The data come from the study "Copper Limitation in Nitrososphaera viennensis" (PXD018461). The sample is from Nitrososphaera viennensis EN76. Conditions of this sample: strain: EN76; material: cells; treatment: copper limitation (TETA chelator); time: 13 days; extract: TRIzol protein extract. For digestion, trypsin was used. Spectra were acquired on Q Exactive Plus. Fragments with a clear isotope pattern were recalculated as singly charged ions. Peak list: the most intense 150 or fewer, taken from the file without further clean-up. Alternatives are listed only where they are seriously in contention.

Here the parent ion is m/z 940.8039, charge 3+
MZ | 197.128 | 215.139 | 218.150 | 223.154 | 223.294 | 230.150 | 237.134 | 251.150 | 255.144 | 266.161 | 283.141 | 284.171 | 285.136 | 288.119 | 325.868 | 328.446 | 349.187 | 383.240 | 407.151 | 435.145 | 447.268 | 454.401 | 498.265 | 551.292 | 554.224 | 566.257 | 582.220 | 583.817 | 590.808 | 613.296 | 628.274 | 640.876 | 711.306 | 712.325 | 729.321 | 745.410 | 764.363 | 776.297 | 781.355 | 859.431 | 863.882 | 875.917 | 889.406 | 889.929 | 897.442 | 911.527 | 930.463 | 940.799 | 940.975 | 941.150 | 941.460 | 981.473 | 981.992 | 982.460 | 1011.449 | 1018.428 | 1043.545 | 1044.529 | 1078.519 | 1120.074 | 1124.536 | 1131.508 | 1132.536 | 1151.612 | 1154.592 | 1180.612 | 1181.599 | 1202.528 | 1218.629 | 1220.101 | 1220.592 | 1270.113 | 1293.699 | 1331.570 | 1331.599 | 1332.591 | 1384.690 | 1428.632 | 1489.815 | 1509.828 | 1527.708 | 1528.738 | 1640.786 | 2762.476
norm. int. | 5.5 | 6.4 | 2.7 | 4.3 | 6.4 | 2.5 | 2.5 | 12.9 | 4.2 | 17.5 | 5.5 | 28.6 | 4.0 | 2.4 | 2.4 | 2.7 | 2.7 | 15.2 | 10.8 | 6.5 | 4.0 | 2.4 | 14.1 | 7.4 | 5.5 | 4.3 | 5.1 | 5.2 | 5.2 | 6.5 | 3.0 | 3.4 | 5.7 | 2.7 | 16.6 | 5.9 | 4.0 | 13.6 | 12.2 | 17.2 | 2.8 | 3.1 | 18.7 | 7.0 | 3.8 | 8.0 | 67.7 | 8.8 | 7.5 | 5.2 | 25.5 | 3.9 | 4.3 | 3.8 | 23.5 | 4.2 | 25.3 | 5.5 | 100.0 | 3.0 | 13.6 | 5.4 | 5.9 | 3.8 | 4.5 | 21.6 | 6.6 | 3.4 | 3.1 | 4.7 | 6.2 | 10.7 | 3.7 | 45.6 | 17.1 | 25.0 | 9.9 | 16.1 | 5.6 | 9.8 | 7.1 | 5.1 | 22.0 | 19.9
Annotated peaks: y2 284.171, y3 383.240, y4 498.265, y5 613.296, y7 859.431, y8 930.463, y9 1043.545, y10 1180.612, y10²⁺ 590.808, y11 1293.699, y13 1489.815, y13²⁺ 745.410, b4 435.145, b5 582.220, b7 776.297, b9 1018.428, b10 1131.508, b10²⁺ 566.257, b11 1202.528, b12 1331.570, b13 1428.632, b14 1527.708, b14²⁺ 764.363, b15 1640.786, b18²⁺ 981.473, y2-H2O 266.161, a4 407.151, prec³⁺ 940.799, internal-PV 197.128, internal-HI-CO 223.154, internal-VH 237.134, internal-HI 251.150, internal-HF 285.136, internal-PVLH 447.268
Suggested sequence: C[+39.9949]PGHFGHIELAEPVLHIAFVDDVHK
Probability: 70%
Competing matches: none of these, 30%
Neutral mass: 2819.390 Da